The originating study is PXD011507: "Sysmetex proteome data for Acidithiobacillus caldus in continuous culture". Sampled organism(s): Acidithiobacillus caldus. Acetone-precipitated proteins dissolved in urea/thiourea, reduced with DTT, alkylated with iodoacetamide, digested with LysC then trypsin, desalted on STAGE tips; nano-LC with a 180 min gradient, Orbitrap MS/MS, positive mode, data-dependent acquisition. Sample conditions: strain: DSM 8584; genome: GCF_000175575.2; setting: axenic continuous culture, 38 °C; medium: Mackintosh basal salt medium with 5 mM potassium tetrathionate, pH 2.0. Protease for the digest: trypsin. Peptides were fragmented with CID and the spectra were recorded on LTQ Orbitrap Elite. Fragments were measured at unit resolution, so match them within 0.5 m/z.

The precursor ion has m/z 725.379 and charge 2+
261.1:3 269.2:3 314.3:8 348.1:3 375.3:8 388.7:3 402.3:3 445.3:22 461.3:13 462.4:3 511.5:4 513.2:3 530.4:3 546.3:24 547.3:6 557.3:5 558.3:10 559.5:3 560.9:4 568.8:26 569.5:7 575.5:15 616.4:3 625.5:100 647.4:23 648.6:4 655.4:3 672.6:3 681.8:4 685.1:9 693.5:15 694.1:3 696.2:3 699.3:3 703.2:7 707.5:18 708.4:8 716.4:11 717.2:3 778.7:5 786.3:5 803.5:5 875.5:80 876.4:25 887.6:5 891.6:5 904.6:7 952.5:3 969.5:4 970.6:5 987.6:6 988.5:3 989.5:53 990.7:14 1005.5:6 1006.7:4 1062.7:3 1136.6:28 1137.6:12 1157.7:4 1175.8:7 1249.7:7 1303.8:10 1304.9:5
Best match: SLIM[Oxidation]NPMTTGLQK
Confidence: 99%
Modifications: oxidation on M4
Explained intensity: 75%
Backbone bonds with an ion: 8 of 12
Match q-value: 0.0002
Observed mass: 1448.743 Da
Residues the ladder does not order: S1-L2, P6-M7, G10-Q12
Assignments: y11^2+ = 625.5, y8 = 875.5, y9 = 989.5, y10 = 1136.6, y10^2+ = 568.8, y8 13C = 876.4, y5 = 546.3, y6 = 647.4, y4 = 445.3, b5 = 575.5, y9 13C = 990.7, b4 = 461.3, y10 13C = 1137.6, prec-H2O^2+ = 716.4, b5-NH3 = 558.3, b12 = 1303.8, b3 = 314.3, y11 = 1249.7, b9-H2O = 987.6, b9 = 1005.5, b7 = 803.5, b8-NH3 = 887.6, b7-NH3 = 786.3, b5-H2O = 557.3, b12 13C = 1304.9, y6 13C = 648.6, b11-H2O = 1157.7, b6-NH3 = 655.4, b4 13C = 462.4